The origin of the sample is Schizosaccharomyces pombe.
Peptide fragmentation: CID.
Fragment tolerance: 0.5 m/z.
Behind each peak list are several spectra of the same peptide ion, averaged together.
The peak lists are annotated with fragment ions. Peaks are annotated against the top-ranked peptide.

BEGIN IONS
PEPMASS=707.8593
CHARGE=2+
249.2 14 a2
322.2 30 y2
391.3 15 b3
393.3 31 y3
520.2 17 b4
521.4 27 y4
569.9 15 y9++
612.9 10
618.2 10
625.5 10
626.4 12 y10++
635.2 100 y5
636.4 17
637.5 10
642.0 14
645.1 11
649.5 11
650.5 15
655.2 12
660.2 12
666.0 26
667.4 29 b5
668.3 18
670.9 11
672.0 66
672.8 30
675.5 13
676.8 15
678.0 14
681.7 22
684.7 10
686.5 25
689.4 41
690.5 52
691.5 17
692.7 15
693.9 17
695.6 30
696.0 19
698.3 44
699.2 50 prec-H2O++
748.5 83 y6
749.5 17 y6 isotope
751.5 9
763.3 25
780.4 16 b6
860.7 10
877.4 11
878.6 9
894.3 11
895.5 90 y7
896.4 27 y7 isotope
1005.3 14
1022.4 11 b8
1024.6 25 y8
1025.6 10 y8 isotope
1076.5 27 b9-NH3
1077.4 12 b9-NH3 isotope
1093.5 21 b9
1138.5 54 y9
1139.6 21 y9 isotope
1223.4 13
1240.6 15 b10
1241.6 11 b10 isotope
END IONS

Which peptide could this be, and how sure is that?
YLNEFLNQAFR 0.99

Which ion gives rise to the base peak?
The m/z 635.2 peak is y5, meaning the last 5 residues (NQAFR), charge 1+.

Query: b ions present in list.
b3, b4, b5, b6, b8, b9 and b10.

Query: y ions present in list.
y2, y3, y4, y5, y6, y7, y8, y9 and y10.